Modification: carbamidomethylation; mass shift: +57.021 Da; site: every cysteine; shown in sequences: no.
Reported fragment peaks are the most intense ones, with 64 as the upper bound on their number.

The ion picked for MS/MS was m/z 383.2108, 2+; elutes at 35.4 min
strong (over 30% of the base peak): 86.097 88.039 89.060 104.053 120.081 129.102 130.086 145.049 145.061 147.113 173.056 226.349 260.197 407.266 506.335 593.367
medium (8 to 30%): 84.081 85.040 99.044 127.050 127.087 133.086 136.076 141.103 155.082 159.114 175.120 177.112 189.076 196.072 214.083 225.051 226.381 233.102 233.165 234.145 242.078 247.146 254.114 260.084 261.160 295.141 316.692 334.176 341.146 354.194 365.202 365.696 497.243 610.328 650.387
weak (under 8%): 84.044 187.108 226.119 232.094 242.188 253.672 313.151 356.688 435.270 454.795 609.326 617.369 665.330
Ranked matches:
1. DGSVFLK (prob. 0.98)
Mods: none | Elemental formula: C35H56N8O11 | Matched intensity: 60% | Bond coverage: 6 of 6 | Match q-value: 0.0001 | Measured neutral mass: 764.407 Da | Order not shown by the fragments: none
Peaks accounted for:
| m/z | ion |
|---|---|
| 84.081 | K-NH3 immonium |
| 86.097 | L/I immonium |
| 88.039 | a1 |
| 120.081 | F immonium |
| 129.102 | y1-H2O |
| 130.086 | y1-NH3 |
| 145.061 | a2 |
| 147.113 | y1 |
| 159.114 | internal SV-CO |
| 173.056 | b2 |
| 187.108 | internal SV |
| 232.094 | a3 |
| 233.165 | internal FL-CO |
| 242.078 | b3-H2O |
| 242.188 | y2-H2O |
| 247.146 | internal VF |
| 253.672 | y4^2 |
| 260.197 | y2 |
| 261.160 | internal FL |
| 316.692 | y6-H2O^2 |
| 334.176 | internal SVF |
| 341.146 | b4-H2O |
| 407.266 | y3 |
| 506.335 | y4 |
| 593.367 | y5 |
| 650.387 | y6 |

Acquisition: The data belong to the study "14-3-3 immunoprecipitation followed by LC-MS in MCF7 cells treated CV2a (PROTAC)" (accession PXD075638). Organism(s): Homo sapiens. The sample: strain: MCF7; material: cells; extract: pan-14-3-3 immunoprecipitation. The peptides result from digestion with trypsin. Fragmentation was carried out by HCD, with Orbitrap Exploris 480 as the instrument.